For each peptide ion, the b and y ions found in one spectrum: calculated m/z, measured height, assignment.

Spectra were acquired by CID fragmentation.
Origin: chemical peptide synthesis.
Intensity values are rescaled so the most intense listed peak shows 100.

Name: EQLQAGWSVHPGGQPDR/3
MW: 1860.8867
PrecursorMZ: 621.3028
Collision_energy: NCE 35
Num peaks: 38
175.119 1 y1
194.103 1 y3++
258.108 2 b2
258.132 2 y4++
290.146 1 y2
315.154 1 y6++
363.680 3 y7++
371.193 1 b3
387.199 2 y3
432.210 15 y8++
481.744 18 y9++
499.251 3 b4
515.257 1 y4
525.260 95 y10++
568.778 3 b10++
570.288 10 b5
572.279 2 y5
629.300 2 y6
645.815 1 b12++
646.810 100 y12++
674.326 2 b13++
682.329 94 y13++
726.353 10 y7
738.355 7 b14++
746.358 34 y14++
786.881 5 b15++
802.900 29 y15++
813.389 1 b7
844.395 3 b16++
863.412 1 y8
866.929 1 y16++
900.421 1 b8
962.480 1 y9
999.489 2 b9
1049.512 1 y10
1136.548 1 b10
1235.592 1 y11
1491.709 1 y14

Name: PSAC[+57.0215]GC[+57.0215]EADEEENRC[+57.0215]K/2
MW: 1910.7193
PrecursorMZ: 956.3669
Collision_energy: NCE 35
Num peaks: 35
307.143 5 y2
416.160 8 b4
463.245 6 y3
473.181 3 b5
540.225 1 y8++
577.287 34 y4
633.212 7 b6
640.265 1 y10++
706.330 30 y5
720.280 2 y11++
748.791 10 y12++
762.255 18 b7
803.299 12 b14++
828.806 42 y13++
833.292 19 b8
835.373 47 y6
864.325 77 y14++
883.314 19 b15++
907.841 58 y15++
948.319 100 b9
964.415 73 y7
1077.361 10 b10
1079.442 41 y8
1150.479 59 y9
1206.404 11 b11
1279.522 20 y10
1335.446 17 b12
1439.553 8 y11
1449.489 5 b13
1496.574 25 y12
1605.590 7 b14
1656.605 6 y13
1727.642 2 y14
1765.621 1 b15
1814.674 1 y15

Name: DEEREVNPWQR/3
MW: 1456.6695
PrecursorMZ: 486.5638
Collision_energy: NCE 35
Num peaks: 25
152.092 1 y2++
175.119 6 y1
245.077 17 b2
245.132 17 y3++
293.658 100 y4++
303.178 15 y2
330.135 2 b5++
350.680 30 y5++
374.119 3 b3
379.669 25 b6++
400.214 40 y6++
436.691 60 b7++
489.257 2 y3
530.221 1 b4
542.786 8 y8++
578.257 6 b9++
586.310 96 y4
607.307 44 y9++
642.286 5 b10++
659.263 10 b5
700.353 25 y5
758.332 21 b6
799.421 5 y6
872.374 29 b7
928.464 1 y7

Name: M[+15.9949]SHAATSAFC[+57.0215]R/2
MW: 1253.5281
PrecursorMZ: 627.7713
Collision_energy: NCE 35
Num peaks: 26
175.119 1 y1
235.075 1 b2
308.131 3 b6++
335.150 3 y2
371.171 1 y6++
372.134 9 b3
387.166 1 b8++
442.208 1 y8++
443.171 15 b4
482.218 19 y3
510.738 100 y9++
514.208 17 b5
540.716 1 b10++
553.255 18 y4
554.254 13 y10++
615.255 6 b6
640.287 55 y5
702.288 6 b7
741.335 38 y6
773.325 3 b8
812.372 68 y7
883.409 51 y8
920.393 3 b9
1020.468 9 y9
1080.424 8 b10
1107.500 6 y10

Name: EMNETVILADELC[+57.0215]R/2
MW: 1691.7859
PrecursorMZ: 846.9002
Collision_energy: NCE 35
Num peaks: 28
261.090 1 b2
335.150 10 y2
375.133 1 b3
448.234 9 y3
495.258 1 y8++
504.176 4 b4
544.792 1 y9++
577.276 17 y4
595.316 1 y10++
605.224 5 b5
692.303 69 y5
704.292 20 b6
716.859 6 y12++
763.340 99 y6
782.379 9 y13++
817.376 24 b7
876.424 89 y7
930.460 25 b8
989.508 100 y8
1001.497 23 b9
1088.577 25 y9
1116.524 7 b10
1189.625 17 y10
1245.567 6 b11
1318.667 4 y11
1358.651 7 b12
1432.710 2 y12
1518.682 5 b13

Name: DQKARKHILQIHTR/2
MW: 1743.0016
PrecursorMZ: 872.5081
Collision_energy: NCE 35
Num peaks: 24
372.188 1 b3
413.226 1 y3
443.225 1 b4
489.286 1 b8++
526.310 1 y4
599.326 1 b5
651.399 1 y10++
654.368 1 y5
686.918 1 y11++
727.421 6 b6
750.965 4 y12++
767.452 3 y6
785.452 11 b13++
814.995 100 y13++
864.480 11 b7
880.536 3 y7
977.564 2 b8
1017.595 6 y8
1090.648 2 b9
1145.690 6 y9
1218.707 2 b10
1331.791 2 b11
1372.828 1 y11
1569.897 1 b13

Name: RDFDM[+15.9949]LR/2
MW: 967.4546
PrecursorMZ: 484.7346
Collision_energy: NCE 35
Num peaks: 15
175.119 11 y1
272.135 12 b2
288.203 3 y2
341.137 2 b5++
349.171 1 y5++
397.679 1 b6++
406.684 1 y6++
419.204 3 b3
435.238 56 y3
534.231 100 b4
550.265 1 y4
681.266 9 b5
697.334 10 y5
794.350 13 b6
812.361 7 y6

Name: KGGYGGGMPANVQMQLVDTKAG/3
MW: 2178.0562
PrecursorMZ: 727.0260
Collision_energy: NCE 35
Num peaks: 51
243.145 1 b3
246.127 1 y5++
275.171 3 y3
289.140 1 b7++
352.203 2 y7++
376.219 7 y4
403.187 3 b9++
406.208 3 b4
416.232 5 y8++
463.230 2 b5
481.752 3 y9++
491.246 15 y5
495.727 7 b11++
520.251 10 b6
545.261 19 b12++
545.782 19 y10++
577.273 6 b7
590.314 12 y6
595.316 7 y11++
609.290 8 b13++
652.337 43 y12++
687.856 9 y13++
703.398 22 y7
708.313 70 b8
736.382 1 y14++
738.840 8 b15++
795.382 31 b16++
801.903 1 y15++
805.366 4 b9
830.413 4 y16++
831.457 8 y8
844.916 45 b17++
876.403 3 b10
887.435 5 y18++
902.429 27 b18++
952.953 27 b19++
962.498 6 y9
968.966 3 y19++
990.446 4 b11
997.477 2 y20++
1017.001 100 b20++
1025.988 12 y21++
1052.519 2 b21++
1089.515 4 b12
1090.556 6 y10
1189.625 1 y11
1217.573 2 b13
1303.667 1 y12
1348.614 1 b14
1374.705 1 y13
1471.757 1 y14

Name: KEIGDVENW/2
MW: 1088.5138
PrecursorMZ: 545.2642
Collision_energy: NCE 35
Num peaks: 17
205.097 36 y1
258.145 6 b2
272.142 1 b5++
319.140 50 y2
321.676 1 b6++
371.229 37 b3
386.198 1 b7++
428.250 5 b4
443.219 8 b8++
448.183 21 y3
642.346 52 b6
662.278 2 y5
719.299 25 y6
771.388 79 b7
832.384 18 y7
885.431 100 b8
961.426 1 y8

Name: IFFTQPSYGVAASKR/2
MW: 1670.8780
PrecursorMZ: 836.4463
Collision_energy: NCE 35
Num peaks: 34
261.160 3 b2
303.214 1 y2
390.246 1 y3
408.228 3 b3
426.240 1 y8++
461.283 2 y4
469.756 1 y9++
509.276 4 b4
518.283 4 y10++
532.320 4 y5
582.312 1 y11++
631.389 1 y6
632.836 7 y12++
637.334 8 b5
688.410 7 y7
706.370 19 y13++
734.387 1 b6
749.390 1 b14++
779.904 7 y14++
821.419 1 b7
851.473 2 y8
938.505 4 y9
984.483 1 b8
1035.558 100 y10
1041.504 1 b9
1140.572 1 b10
1163.617 8 y11
1211.609 1 b11
1264.664 5 y12
1282.647 1 b12
1369.679 1 b13
1411.733 2 y13
1497.774 1 b14
1558.801 1 y14

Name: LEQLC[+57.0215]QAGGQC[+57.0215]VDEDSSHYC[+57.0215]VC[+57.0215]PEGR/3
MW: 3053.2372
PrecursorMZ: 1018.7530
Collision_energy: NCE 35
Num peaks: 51
359.171 1 y6++
361.183 1 y3
371.193 7 b3
439.186 2 y7++
458.236 5 y4
484.277 4 b4
520.718 3 y8++
589.247 2 y9++
618.266 8 y5
632.763 3 y10++
644.307 6 b5
676.280 8 y11++
717.335 2 y6
733.793 4 y12++
772.366 8 b6
798.314 10 y13++
843.403 16 b7
855.828 21 y14++
877.365 11 y7
900.424 5 b8
905.362 9 y15++
957.446 6 b9
985.377 28 y16++
1007.915 3 b18++
1040.429 8 y8
1049.407 5 y17++
1077.917 28 y18++
1085.504 4 b10
1089.447 3 b19++
1106.428 100 y19++
1141.947 65 y20++
1169.462 1 b20++
1177.488 2 y9
1205.976 15 y21++
1218.996 6 b21++
1245.535 4 b11
1285.991 56 y22++
1299.012 5 b22++
1342.533 32 y23++
1344.604 7 b12
1347.538 2 b23++
1351.552 3 y11
1406.562 5 y24++
1412.059 2 b24++
1440.570 1 b25++
1459.630 3 b13
1466.579 1 y12
1588.673 1 b14
1595.621 3 y13
1703.700 2 b15
1790.732 1 b16

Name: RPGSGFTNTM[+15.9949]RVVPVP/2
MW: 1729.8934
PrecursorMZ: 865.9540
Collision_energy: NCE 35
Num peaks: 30
254.161 6 b2
312.192 2 y3
398.215 1 b4
455.236 1 b5
533.243 1 b10++
565.305 1 y10++
602.305 5 b6
611.293 7 b11++
666.430 9 y6
667.350 3 y12++
703.352 3 b7
710.362 17 b13++
710.866 17 y13++
739.377 2 y14++
787.903 5 y15++
808.422 93 b15++
813.465 9 y7
817.395 100 b8
914.513 1 y8
918.443 2 b9
1028.556 5 y9
1065.478 3 b10
1129.603 3 y10
1221.579 1 b11
1276.672 1 y11
1320.648 1 b12
1333.693 4 y12
1420.725 1 y13
1477.747 6 y14
1574.800 4 y15

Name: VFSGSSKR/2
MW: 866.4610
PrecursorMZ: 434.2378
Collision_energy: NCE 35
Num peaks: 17
175.119 5 y1
239.143 2 y4++
247.144 18 b2
267.653 2 y5++
303.214 2 y2
311.169 30 y6++
334.176 9 b3
384.704 39 y7++
390.246 9 y3
391.198 5 b4
477.278 4 y4
478.230 3 b5
534.299 16 y5
565.262 9 b6
621.331 100 y6
693.357 2 b7
768.400 5 y7